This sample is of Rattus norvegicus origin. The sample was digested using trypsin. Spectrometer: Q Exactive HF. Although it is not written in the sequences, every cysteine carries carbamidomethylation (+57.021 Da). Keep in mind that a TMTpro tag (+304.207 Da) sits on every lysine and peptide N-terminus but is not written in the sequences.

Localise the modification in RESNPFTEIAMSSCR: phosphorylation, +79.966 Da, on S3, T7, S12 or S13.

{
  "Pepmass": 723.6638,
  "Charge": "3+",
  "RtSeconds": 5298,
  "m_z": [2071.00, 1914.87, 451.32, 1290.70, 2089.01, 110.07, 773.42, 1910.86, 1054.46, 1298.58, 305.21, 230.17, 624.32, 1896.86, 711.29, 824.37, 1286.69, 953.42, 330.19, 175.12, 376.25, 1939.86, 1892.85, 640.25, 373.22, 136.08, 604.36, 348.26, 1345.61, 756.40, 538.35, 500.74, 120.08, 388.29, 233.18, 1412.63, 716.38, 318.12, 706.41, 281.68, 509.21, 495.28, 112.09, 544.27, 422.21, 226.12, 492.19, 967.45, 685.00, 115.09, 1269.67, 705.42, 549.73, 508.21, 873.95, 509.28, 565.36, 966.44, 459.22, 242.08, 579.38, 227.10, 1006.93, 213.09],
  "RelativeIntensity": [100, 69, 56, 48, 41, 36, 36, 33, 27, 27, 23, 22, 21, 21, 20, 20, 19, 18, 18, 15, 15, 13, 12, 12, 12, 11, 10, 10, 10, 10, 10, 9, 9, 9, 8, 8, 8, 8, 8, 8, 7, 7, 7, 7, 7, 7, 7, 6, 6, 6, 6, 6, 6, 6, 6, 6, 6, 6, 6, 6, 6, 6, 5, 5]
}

Localized to S3: RES(+79.97)NPFTEIAMSSCR. Putting the modification on S3 matches y9 at 1054.46, y11 at 1298.58 and y12 at 1412.63; putting it on T7 does not. The ion evidence from y6 at 711.29, y9 at 1054.46 and y11 at 1298.58 matches a modified S3 and not a modification on S12. The ions y6 at 711.29, y9 at 1054.46 and y11 at 1298.58 fit S3 and not S13.

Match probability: 99%
Matched peaks:
* 112.09 = imm(R-17)
* 120.08 = imm(F)
* 175.12 = y1
* 305.21 = whole tag
* 318.12 = y2-17
* 330.19 = b3-98(2+)
* 492.19 = y4-17
* 509.21 = y4
* 509.28 = b6-98(2+)
* 624.32 = b8-98(2+)
* 640.25 = y5
* 711.29 = y6
* 716.38 = b10-98(2+)
* 773.42 = b4-98
* 824.37 = y7
* 953.42 = y8
* 1054.46 = y9
* 1298.58 = y11
* 1345.61 = b8
* 1412.63 = y12